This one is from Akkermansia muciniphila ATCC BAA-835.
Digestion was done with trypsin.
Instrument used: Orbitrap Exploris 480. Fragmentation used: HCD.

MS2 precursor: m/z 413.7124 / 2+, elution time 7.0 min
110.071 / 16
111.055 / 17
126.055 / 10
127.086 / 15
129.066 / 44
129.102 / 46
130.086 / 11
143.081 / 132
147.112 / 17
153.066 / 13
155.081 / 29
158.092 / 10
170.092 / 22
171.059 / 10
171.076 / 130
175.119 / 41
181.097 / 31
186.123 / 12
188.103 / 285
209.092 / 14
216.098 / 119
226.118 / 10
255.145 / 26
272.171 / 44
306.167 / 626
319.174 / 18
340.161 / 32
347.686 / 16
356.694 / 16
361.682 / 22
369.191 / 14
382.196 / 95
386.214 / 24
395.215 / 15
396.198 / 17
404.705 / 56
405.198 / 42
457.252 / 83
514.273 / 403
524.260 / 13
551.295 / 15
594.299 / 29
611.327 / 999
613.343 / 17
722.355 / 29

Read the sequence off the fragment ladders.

The precursor is at m/z 413.7124, its charge is 2+, and its neutral mass is 825.410 Da.

Reading the y ions from the C-terminus, with water plus a proton (19.018) as the start:
y1 175.119: +156.101 = R
y2 272.171: +97.052 = P
y3 386.214: +114.043 = N
y4 457.252: +71.038 = A
y5 514.273: +57.021 = G
y6 611.327: +97.054 = P
Subtract the last y ion from the whole peptide (MH+): 215.09 = maybe N + T, or Q + S; order not shown

Putting the steps together: [215.09]PGANPR. This is not a full sequence.

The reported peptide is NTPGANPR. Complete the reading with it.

The gap of 215.09 is NT, calculated 215.091.
Peptide mass: 825.409 Da (calculated).

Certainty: 99%
Annotated peaks: y1 (175.119), y2 (272.171), y3 (386.214), y4 (457.252), y5 (514.273), y6 (611.327), y6²⁺ (306.167), y7²⁺ (356.694), b2 (216.098), y1-NH3 (158.092), y2-NH3 (255.145), y3-NH3 (369.191), y6-NH3 (594.299), y7-H2O²⁺ (347.686), a2 (188.103), precursor-H2O²⁺ (404.705), precursor-NH3²⁺ (405.198), PG-CO internal (127.086), GA internal (129.066), PG internal (155.081), PGA internal (226.118), PGAN internal (340.161)